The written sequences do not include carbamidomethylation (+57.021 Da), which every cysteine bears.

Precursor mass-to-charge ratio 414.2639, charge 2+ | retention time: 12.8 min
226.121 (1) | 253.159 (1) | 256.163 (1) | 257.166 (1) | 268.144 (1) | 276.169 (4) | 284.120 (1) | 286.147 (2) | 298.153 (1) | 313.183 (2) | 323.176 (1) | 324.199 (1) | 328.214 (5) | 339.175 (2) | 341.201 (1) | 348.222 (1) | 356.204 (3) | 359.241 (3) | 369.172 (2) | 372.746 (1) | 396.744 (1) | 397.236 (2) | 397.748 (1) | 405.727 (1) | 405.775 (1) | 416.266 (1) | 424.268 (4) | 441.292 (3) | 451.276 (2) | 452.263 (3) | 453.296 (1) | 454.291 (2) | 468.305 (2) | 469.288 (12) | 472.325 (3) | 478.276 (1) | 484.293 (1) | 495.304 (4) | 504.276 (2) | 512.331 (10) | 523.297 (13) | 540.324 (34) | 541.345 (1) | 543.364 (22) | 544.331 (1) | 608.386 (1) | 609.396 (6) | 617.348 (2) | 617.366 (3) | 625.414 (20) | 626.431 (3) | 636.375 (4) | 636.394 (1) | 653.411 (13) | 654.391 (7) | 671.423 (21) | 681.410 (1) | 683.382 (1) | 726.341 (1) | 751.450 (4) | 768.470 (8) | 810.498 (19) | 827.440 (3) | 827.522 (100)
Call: RQALAIR
Probability: 0.99
Could also be: nothing close
Modified residues: none | Monoisotopic mass: 826.5137 Da | Share of listed intensity explained: 72% | Protein: Small ribosomal subunit protein uS7 (rpsG, Q57CQ4) | Location: 96-102 | Neutral mass: 826.513 Da | Order not shown by the fragments: none
Assigned peaks:
268.144 → b2-NH3
328.214 → a3
339.175 → b3-NH3
356.204 → b3
359.241 → y3
441.292 → a4
451.276 → b4-H2O
452.263 → b4-NH3
469.288 → b4
472.325 → y4
512.331 → a5
523.297 → b5-NH3
540.324 → b5
543.364 → y5
625.414 → a6
653.411 → b6
654.391 → y6-NH3
671.423 → y6
827.522 → precursor

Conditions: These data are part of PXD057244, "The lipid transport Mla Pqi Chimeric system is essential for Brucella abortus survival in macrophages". The sample is from Brucella abortus. Experimental condition: material: cell lysate; extract: Strep-tag affinity pull-down of MpcA (MagStrep XT beads). Digestion enzyme: trypsin. Analysis was carried out on timsTOF Pro.